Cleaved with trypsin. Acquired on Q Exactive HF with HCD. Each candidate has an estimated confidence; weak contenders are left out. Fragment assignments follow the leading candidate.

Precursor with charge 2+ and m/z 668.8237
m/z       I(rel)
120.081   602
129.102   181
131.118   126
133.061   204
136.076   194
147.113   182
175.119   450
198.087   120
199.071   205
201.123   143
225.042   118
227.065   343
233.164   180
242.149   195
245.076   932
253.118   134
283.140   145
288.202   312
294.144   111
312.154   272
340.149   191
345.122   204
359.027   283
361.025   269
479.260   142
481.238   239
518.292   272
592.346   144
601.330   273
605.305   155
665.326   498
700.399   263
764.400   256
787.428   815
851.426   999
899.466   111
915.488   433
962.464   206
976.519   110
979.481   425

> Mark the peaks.
175.119 [y1 +R]; 288.202 [y2 +I]; 518.292 [y4 +TE]; 665.326 [y5 +M(ox)]; 764.400 [y6 +V]; 851.426 [y7 +S]; 979.481 [y8 +Q]; 245.076 [b2 +ED]; 601.330 [y5-CH4SO]; 700.399 [y6-CH4SO]; 787.428 [y7-CH4SO]; 915.488 [y8-CH4SO]; 962.464 [y8-NH3]; 481.238 [y8-H2O^2]; 227.065 [b2-H2O]; 340.149 [b3-H2O]; 242.149 [internal IQ]

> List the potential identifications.
EDIQSVM(ox)TEIR
Conf.: 0.99

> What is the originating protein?
Coatomer subunit beta (COPB1, P53618), residues 470 to 480.

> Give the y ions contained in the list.
y1, y2, y4, y5, y6, y7 and y8.

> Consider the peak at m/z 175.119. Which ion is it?
m/z 175.119 is y1: the last residue (R), charge 1+.